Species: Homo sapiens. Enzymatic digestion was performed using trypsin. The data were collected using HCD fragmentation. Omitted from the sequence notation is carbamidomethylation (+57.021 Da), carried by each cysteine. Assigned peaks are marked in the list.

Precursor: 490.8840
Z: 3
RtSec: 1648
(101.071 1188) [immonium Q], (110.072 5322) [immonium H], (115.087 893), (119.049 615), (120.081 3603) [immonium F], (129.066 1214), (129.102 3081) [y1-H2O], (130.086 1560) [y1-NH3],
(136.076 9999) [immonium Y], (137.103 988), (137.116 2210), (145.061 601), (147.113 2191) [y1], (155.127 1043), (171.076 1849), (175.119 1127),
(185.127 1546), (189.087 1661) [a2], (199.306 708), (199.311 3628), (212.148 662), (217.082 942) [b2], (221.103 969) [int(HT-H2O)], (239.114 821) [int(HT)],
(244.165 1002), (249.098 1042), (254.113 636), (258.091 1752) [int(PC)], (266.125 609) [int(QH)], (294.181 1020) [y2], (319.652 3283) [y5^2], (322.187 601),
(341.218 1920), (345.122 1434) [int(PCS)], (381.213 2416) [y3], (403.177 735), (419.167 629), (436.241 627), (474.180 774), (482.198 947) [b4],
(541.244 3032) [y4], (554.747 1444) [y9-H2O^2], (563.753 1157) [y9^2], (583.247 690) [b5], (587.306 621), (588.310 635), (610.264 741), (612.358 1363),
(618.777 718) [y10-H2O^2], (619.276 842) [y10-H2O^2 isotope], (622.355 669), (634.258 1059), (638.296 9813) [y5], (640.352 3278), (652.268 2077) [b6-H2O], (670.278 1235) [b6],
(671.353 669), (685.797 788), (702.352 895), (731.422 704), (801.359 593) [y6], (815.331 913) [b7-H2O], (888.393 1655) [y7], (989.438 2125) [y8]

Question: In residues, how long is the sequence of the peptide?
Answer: A total of 12 residues.

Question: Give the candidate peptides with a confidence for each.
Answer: {"TDQHTSYPCSFK": 0.99}

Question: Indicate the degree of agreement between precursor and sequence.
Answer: Calculation gives m/z 490.8821, hence an error of +3.8 ppm.